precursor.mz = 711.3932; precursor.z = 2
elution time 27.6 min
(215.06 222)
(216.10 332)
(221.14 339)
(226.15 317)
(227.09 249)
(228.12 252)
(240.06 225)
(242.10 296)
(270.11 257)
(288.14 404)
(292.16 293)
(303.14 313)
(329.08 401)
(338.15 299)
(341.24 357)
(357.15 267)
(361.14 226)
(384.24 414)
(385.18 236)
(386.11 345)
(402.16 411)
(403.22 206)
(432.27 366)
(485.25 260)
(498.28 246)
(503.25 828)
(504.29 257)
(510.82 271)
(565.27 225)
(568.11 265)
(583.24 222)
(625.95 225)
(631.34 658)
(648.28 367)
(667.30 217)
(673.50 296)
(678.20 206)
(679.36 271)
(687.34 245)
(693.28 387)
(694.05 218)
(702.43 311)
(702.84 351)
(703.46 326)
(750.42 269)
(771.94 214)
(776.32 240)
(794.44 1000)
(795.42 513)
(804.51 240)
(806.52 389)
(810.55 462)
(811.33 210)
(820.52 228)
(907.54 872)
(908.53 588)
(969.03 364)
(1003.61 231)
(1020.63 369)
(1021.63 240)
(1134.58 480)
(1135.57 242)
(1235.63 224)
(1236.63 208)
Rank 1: WTNLLYKAEGVK
Confidence: 99%
Not ruled out: -
PTMs: none; Chemical formula: C67H104N16O18; Mass error: +0.3 ppm; Organism: Homo sapiens; Observed mass: 1420.772 Da
Fragment ions:
| m/z | ion |
|---|---|
| 228.12 | y2-18 |
| 270.11 | b2-18 |
| 288.14 | b2 |
| 303.14 | y3 |
| 384.24 | b3-18 |
| 402.16 | b3 |
| 432.27 | y4 |
| 485.25 | y5-18 |
| 498.28 | b4-17 |
| 503.25 | y5 |
| 504.29 | y5 13C |
| 510.82 | y9(2+) |
| 568.11 | y10(2+) |
| 631.34 | y6 |
| 702.43 | parent-18(2+) |
| 794.44 | y7 |
| 795.42 | y7 13C |
| 907.54 | y8 |
| 908.53 | y8 13C |
| 1003.61 | y9-17 |
| 1020.63 | y9 |
| 1021.63 | y9 13C |
| 1134.58 | y10 |
| 1135.57 | y10 13C |
| 1235.63 | y11 |
| 1236.63 | y11 13C |

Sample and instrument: The specimen is from Homo sapiens. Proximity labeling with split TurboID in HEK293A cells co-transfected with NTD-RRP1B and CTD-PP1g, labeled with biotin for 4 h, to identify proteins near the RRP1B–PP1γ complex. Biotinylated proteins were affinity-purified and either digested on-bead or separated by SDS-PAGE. Sample conditions: strain: HEK293A; material: cells; genotype: co-transfected NTD-RRP1B and CTD-PP1g split TurboID; treatment: biotin labeling; time: 4 h biotin labeling; extract: streptavidin affinity purification, on-bead digestion. Proteins were digested with trypsin. Fragmentation: HCD; instrument: LTQ Orbitrap. Fragments were measured at unit resolution, so match them within 0.5 m/z.